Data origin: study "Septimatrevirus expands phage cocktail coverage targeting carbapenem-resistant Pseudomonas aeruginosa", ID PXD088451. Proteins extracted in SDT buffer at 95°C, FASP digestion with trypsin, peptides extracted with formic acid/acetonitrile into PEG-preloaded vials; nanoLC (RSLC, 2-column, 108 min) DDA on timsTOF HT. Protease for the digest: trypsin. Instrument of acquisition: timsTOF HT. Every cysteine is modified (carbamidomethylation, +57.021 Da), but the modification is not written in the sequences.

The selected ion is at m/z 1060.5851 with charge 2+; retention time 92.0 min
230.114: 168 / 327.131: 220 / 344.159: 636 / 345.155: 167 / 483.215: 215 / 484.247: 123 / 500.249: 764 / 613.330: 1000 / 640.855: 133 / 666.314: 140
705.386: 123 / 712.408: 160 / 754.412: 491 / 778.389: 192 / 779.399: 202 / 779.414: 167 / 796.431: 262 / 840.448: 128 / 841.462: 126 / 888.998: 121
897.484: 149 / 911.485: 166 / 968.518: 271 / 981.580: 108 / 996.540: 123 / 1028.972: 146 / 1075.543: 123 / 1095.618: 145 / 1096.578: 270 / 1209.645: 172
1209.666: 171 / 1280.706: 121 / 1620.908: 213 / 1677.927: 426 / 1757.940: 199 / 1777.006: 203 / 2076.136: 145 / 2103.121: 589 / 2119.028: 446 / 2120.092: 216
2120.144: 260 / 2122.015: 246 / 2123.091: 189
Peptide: QNIQAQLTAGAIAQVIGVNPN 99%
Mods: none | Molecular formula: C91H154N28O30 | Theoretical neutral mass: 2119.1386 Da | Explained intensity: 60% | Backbone bonds with an ion: 14 of 20 | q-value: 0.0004 | Protein: Internal (Core) protein (A0A6M4B765) | Specificity: one end was not made by the enzyme | Residues the ladder does not order: Q1-Q4, A5-L7, P20-N21
Fragment annotation: {"y2": 230.114, "y3-17": 327.131, "y3": 344.159, "y5-17": 483.215, "b4": 484.247, "y5": 500.249, "y6": 613.330, "b6-17": 666.314, "y7": 712.408, "b7-17": 779.399, "b7": 796.431, "y8": 840.448, "b8": 897.484, "y9": 911.485, "b9": 968.518, "y11": 1095.618, "b11": 1096.578, "b12": 1209.666, "b13": 1280.706, "b16": 1620.908, "b17": 1677.927, "b18": 1777.006, "parent": 2120.144}